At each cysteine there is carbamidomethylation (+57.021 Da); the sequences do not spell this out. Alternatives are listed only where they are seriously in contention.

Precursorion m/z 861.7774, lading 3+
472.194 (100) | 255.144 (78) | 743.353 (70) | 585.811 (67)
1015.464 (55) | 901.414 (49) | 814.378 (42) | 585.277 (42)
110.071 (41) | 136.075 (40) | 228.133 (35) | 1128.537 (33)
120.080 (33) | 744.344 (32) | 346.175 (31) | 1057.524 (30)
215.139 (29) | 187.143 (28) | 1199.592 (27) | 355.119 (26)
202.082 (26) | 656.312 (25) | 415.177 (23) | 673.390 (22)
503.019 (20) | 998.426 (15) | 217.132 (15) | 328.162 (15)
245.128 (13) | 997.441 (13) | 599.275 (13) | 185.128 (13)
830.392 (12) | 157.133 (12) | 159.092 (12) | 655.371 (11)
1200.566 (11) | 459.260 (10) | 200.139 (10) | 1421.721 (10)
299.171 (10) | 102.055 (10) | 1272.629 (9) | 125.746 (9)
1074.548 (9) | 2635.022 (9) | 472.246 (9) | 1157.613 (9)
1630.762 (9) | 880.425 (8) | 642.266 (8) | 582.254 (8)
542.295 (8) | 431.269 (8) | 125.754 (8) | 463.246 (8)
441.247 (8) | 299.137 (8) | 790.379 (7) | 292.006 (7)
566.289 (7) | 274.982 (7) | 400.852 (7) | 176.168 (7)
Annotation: y2 (255.144); y3 (415.177); y4 (472.194); y5 (585.277); y6 (656.312); y7 (743.353); y8 (814.378); y9 (901.414); y10 (1015.464); y11 (1128.537); y12 (1199.592); b2 (215.139); b4 (459.260); b6 (673.390); b10 (1157.613); y10-H2O (997.441); y10-NH3 (998.426); b4-H2O (441.247); b5-H2O (542.295); b6-H2O (655.371); a2 (187.143); internal LA-CO (157.133); internal LA (185.128); internal NL-CO (200.139); internal NS (202.082); internal PF-CO (217.132); internal NL (228.133); internal PF (245.128); internal NLA (299.171); internal TPF-H2O (328.162); internal TPF (346.175); internal GCH (355.119); Imm-E (102.055); Imm-H (110.071); Imm-F (120.080)
Call: LTPFTIQENLNLALNSASAIGCHV
Estimated probability: 0.99
Molecular formula: C113H183N31O36S
Intensity explained: 71%
Protein: Plastin-2 (LCP1, P13796)
Location: 185-208
Measured neutral mass: 2582.310 Da

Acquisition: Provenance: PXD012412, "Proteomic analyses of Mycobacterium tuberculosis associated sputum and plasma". Species in the dataset: Mycobacterium tuberculosis and Homo sapiens. Sample conditions: extract: FASP tryptic digest. Enzyme: trypsin. Run on Q Exactive, fragmented with HCD.